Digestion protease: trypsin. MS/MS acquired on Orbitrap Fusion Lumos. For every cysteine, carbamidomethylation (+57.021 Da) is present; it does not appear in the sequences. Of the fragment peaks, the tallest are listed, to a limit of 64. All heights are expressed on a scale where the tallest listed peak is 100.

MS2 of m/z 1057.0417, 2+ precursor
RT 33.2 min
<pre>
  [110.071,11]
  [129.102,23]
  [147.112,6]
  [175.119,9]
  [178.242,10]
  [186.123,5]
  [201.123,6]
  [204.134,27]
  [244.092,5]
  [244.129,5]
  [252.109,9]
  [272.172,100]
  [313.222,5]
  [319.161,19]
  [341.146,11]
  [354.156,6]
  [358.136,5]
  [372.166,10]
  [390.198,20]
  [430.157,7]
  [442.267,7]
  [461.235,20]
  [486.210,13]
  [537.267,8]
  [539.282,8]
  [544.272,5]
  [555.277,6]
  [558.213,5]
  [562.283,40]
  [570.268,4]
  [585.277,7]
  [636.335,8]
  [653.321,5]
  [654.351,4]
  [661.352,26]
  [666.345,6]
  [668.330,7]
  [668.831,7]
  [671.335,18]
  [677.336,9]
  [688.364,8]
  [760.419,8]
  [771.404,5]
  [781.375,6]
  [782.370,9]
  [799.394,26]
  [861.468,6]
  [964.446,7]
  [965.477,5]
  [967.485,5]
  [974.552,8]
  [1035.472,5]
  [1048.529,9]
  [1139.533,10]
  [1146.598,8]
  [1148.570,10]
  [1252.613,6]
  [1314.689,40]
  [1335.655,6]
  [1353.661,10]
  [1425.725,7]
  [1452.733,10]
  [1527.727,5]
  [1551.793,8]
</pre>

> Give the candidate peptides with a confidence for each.
- KLAENDQPAGDLTVVTAADGK (0.99)

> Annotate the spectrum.
y1-H2O	129.102
y1	147.112
y2-H2O	186.123
int(TV)	201.123
y2	204.134
int(EN)	244.092
int(TAA)	244.129
b3	313.222
y3	319.161
int(DQP)	341.146
int(NDQ)	358.136
y4	390.198
int(AEND)	430.157
b4	442.267
y5	461.235
b5-NH3	539.282
y6-H2O	544.272
int(PAGDLT)	555.277
y6	562.283
b11 2+	570.268
b6-H2O	653.321
y7	661.352
b13-H2O 2+	668.330
b13-H2O 2+ 13C	668.831
b6	671.335
b13 2+	677.336
y8	760.419
a7	771.404
b7-NH3	782.370
b7	799.394
y9	861.468
b9	967.485
y10	974.552
prec-NH3 2+	1048.529
b11	1139.533
y12	1146.598
b12	1252.613
y14	1314.689
b13-H2O	1335.655
b13	1353.661
y15-NH3	1425.725
b14	1452.733
b15	1551.793

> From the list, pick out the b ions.
b3, b4, b6, b7, b9, b11, b12, b13, b14 and b15.